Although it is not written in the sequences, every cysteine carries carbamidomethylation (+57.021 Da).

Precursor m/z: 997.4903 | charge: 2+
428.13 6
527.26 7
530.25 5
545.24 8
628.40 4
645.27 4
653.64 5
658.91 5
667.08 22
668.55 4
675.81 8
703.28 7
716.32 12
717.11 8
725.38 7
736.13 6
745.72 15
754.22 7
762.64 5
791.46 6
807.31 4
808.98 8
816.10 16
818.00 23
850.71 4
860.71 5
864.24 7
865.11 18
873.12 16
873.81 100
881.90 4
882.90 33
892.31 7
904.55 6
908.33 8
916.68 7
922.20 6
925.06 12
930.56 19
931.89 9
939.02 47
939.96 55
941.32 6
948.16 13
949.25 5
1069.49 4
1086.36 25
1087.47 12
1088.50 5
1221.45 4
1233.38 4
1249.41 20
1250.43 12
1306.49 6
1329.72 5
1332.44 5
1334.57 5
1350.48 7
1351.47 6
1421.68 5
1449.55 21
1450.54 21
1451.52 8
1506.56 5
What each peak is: 545.24 -> y5, 908.33 -> y8, 1329.72 -> y12, 904.55 -> y16(2+), 939.96 -> y17(2+), 736.13 -> b7, 892.31 -> b8, 1086.36 -> b10, 1249.41 -> b11, 1350.48 -> b12, 675.81 -> b12(2+), 1449.55 -> b13, 1506.56 -> b14, 818.00 -> b15(2+), 882.90 -> b16(2+), 939.02 -> b17(2+), 527.26 -> y5-H2O, 1069.49 -> b10-NH3, 1332.44 -> b12-H2O, 864.24 -> a8, 1221.45 -> a11, 1087.47 -> b10 M+1, 1250.43 -> b11 M+1, 1351.47 -> b12 M+1, 1450.54 -> b13 M+1
Peptide: DASNNYARGHYTVGKELV - 99%
Molecular formula: C86H132N26O29
Calculated monoisotopic mass: 1992.9654 Da
Mass error: +0.3 ppm
Intensity explained: 47%
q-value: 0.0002
Protein's organism: Schizosaccharomyces pombe
Neutral mass: 1992.966 Da
Order taken from the database: S3-Y6, G9-H10

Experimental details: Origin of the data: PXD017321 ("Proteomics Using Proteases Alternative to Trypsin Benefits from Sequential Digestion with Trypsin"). The biological material was derived from Schizosaccharomyces pombe OY26. The sample: strain: oy26; material: whole cell lysate; extract: in-gel digest with AspN. Digestion: Asp-N. The instrument was LTQ Orbitrap Elite, and the fragmentation method was CID. Fragments were measured at unit resolution, so match them within 0.5 m/z.